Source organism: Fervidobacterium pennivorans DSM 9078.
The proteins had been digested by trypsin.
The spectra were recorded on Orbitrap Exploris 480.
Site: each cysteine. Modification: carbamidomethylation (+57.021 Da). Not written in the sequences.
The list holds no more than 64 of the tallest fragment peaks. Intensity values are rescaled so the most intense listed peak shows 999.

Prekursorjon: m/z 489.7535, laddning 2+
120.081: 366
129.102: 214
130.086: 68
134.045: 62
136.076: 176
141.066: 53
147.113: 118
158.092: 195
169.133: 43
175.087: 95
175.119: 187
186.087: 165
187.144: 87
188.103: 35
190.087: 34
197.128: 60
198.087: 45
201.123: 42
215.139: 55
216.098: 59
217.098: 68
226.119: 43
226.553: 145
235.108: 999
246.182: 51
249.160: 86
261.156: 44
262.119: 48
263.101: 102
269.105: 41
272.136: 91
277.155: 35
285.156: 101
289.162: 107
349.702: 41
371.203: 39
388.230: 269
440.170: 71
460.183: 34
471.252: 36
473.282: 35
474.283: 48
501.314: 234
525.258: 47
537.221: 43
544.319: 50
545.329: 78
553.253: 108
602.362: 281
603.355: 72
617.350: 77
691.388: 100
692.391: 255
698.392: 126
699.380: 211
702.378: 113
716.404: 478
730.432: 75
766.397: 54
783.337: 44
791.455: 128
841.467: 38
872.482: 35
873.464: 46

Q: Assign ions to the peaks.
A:
175.119 y1+ +R
289.162 y2+ +N
388.230 y3+ +V
501.314 y4+ +L
602.362 y5+ +T
716.404 y6+ +N
263.101 b2+ +DF
158.092 y1-NH3+
272.136 y2-NH3+
371.203 y3-NH3+
698.392 y6-H2O+
699.380 y6-NH3+
349.702 y6-H2O++
460.183 b4-H2O+
235.108 a2+
187.144 TL-CO internal
188.103 NT-CO internal
197.128 TL-H2O internal
198.087 NT-H2O internal
215.139 TL internal
216.098 NT internal
262.119 FN internal
120.081 immonium F

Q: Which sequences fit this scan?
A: DFNTLVNR
Confidence: 99%

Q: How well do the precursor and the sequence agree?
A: The mass error is -0.6 ppm, as the calculated m/z is 489.7538.

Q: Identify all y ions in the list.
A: y1, y2, y3, y4, y5 and y6.